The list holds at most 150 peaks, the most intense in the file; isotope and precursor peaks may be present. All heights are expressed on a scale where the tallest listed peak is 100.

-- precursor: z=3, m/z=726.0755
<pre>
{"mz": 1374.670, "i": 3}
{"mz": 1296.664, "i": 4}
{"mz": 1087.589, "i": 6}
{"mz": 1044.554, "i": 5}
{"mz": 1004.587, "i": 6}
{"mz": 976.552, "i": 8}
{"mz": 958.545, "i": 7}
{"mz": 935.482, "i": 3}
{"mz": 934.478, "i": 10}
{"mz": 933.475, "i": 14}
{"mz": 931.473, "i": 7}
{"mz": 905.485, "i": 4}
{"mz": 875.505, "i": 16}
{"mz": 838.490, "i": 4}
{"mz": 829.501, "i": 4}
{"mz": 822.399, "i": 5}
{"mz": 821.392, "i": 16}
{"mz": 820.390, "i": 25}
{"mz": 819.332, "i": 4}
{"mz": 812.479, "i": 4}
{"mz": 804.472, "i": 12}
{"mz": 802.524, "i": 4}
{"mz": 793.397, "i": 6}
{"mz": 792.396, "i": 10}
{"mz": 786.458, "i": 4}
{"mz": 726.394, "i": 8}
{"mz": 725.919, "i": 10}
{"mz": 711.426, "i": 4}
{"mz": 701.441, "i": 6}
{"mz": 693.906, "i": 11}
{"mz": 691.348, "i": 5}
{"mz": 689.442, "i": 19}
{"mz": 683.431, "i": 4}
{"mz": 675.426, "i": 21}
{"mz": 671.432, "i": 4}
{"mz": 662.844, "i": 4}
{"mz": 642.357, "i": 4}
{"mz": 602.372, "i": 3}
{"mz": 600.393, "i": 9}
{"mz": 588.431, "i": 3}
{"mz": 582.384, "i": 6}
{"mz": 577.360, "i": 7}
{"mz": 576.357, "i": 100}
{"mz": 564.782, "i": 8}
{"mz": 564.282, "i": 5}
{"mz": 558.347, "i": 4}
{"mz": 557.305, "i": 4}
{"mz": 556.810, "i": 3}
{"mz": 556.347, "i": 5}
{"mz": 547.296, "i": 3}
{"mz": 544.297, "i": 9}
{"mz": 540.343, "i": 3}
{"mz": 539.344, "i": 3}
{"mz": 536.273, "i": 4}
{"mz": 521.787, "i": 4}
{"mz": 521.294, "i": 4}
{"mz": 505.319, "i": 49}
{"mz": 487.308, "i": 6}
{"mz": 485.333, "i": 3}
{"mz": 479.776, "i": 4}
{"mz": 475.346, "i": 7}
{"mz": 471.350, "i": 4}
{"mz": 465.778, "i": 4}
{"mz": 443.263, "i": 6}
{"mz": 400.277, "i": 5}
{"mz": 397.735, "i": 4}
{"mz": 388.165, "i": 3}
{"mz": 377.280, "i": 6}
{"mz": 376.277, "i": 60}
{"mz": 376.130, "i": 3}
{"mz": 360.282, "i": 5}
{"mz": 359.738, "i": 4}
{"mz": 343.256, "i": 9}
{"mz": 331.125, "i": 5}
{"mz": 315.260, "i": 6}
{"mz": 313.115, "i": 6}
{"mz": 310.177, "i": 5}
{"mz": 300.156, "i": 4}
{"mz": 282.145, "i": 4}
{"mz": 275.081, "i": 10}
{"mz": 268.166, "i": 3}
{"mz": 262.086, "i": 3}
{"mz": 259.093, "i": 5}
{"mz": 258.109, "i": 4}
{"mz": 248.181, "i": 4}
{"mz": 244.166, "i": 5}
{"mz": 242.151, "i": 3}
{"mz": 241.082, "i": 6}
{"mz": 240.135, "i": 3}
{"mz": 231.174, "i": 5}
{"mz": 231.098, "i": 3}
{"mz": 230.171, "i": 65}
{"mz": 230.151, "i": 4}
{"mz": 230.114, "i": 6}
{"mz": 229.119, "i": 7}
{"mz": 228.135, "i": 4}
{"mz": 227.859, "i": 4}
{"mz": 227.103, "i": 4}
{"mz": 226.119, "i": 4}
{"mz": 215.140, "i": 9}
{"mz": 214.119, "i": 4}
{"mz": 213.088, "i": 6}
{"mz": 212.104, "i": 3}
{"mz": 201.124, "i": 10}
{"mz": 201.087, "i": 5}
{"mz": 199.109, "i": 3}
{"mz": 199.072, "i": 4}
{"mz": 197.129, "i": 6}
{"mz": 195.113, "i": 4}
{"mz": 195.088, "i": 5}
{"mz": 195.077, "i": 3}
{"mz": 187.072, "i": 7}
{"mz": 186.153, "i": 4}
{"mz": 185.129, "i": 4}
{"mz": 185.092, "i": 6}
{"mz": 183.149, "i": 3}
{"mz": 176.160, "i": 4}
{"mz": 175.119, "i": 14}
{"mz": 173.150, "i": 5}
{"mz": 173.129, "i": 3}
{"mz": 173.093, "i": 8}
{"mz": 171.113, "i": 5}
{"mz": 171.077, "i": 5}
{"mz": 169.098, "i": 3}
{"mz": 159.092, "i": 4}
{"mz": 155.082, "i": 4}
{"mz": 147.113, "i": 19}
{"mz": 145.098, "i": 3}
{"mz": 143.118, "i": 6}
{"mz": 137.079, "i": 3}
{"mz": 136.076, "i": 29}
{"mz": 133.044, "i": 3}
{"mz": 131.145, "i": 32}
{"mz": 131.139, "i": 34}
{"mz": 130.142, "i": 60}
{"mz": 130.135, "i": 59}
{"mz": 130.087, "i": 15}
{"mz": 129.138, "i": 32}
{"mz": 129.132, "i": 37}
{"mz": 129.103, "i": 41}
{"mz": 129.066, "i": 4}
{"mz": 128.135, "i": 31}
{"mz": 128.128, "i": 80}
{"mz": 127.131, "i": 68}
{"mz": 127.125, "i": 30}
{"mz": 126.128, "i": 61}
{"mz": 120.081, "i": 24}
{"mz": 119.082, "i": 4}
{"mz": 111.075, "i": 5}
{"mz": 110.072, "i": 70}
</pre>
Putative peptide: LK[TMT6plex]ETQEELTAEVAEK[TMT6plex] [near certain, 99%]
Molecular formula: C89[13C]8H164N20[15N]2O33 | Theoretical neutral mass: 2175.2040 Da | Explained intensity: 55% | Bonds covered: 13 of 14 | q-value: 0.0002 | Protein's organism: Drosophila melanogaster | Order not fixed by the main ion series: L1-K2
Fragment ions: 376.277 y1; 505.319 y2; 576.357 y3; 675.426 y4; 804.472 y5; 875.505 y6; 976.552 y7; 471.350 b2; 600.393 b3; 701.441 b4; 829.501 b5; 958.545 b6; 479.776 b6²⁺; 1087.589 b7; 544.297 b7²⁺; 487.308 y2-H2O; 558.347 y3-H2O; 786.458 y5-H2O; 582.384 b3-H2O; 683.431 b4-H2O; 812.479 b5-NH3; 642.357 b9-H2O²⁺; 282.145 int(AEV-H2O); 300.156 int(AEV); 230.171 tag ion; 126.128 reporter ion; 127.125 reporter ion; 127.131 reporter ion; 128.128 reporter ion; 128.135 reporter ion; 129.132 reporter ion; 129.138 reporter ion; 130.135 reporter ion; 130.142 reporter ion; 131.139 reporter ion; 131.145 reporter ion; 231.174 tag ion M+1; 377.280 y1 M+1; 577.360 y3 M+1

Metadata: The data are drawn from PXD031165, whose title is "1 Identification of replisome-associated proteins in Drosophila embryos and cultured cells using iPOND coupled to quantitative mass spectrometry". The analysed material came from Drosophila melanogaster. Sample conditions: extract: iPOND streptavidin pull-down of EdU-labelled nascent chromatin; multiplexed conditions: EdU pulse and thymidine chase replicates. Digest: trypsin. Spectra were acquired by HCD fragmentation.